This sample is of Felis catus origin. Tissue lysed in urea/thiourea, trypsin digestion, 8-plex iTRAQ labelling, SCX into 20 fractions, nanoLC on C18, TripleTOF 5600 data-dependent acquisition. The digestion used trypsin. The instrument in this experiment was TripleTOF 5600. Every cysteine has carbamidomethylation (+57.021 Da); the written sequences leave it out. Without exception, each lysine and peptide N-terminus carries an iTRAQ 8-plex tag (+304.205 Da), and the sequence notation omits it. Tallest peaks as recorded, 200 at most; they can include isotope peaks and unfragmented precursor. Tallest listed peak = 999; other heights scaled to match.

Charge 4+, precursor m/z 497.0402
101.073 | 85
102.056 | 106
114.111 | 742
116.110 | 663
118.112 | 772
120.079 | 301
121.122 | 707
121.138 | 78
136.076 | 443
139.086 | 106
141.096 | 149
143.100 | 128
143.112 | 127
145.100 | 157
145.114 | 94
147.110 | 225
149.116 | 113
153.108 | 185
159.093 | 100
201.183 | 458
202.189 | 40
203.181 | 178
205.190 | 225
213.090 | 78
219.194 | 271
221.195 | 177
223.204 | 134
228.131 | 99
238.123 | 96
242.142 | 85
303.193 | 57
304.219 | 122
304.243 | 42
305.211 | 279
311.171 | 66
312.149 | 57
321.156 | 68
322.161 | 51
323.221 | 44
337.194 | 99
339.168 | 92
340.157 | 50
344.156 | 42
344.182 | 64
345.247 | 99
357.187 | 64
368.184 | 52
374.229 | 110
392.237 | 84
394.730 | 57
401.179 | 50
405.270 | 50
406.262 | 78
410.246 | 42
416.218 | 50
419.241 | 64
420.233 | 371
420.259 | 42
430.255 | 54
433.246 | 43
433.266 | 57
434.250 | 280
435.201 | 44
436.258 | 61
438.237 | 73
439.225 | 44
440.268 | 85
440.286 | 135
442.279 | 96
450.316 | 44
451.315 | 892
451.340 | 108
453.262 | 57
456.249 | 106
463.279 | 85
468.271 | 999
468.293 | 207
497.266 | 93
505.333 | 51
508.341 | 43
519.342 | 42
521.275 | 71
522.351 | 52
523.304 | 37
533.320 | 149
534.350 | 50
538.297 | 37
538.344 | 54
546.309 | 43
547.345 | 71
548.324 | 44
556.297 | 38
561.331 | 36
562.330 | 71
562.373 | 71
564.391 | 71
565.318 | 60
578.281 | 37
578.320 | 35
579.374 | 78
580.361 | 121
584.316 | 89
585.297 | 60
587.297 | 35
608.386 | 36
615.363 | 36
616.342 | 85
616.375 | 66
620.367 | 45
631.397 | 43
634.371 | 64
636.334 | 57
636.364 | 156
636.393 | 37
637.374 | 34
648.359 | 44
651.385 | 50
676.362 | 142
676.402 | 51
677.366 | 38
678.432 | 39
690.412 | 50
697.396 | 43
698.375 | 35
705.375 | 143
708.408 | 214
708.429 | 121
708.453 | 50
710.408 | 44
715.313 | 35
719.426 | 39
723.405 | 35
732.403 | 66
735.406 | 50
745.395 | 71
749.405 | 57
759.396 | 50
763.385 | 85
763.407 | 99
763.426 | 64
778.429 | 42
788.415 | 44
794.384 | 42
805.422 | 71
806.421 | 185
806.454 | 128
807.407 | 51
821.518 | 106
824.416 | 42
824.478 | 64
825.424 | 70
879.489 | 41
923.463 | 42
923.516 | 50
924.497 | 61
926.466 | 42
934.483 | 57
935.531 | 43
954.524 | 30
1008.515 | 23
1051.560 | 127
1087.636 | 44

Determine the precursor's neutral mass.
With 1.00728 as the proton mass, (m/z − 1.00728) × 4 = 1984.132 Da.

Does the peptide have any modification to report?
Nope.

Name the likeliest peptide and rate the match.
YPASTVQILGAEK
Match probability: 0.99
Other possibilities: none

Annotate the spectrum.
102.056 imm E, 114.111 tag reporter, 116.110 tag reporter, 118.112 tag reporter, 121.122 tag reporter, 136.076 imm Y, 305.211 whole tag, 440.286 a1, 451.315 y1, 468.271 b1, 523.304 y7-17^2, 565.318 b2, 580.361 y2, 634.371 y3-17, 636.364 b3, 651.385 y3, 690.412 y4-18, 705.375 b4-18, 708.429 y4, 723.405 b4, 806.421 b5-18, 821.518 y5, 923.516 b6, 1051.560 b7

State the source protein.
Nucleolar protein 56 (NOP56, A0ABI7Z0S6), residues 321 to 333.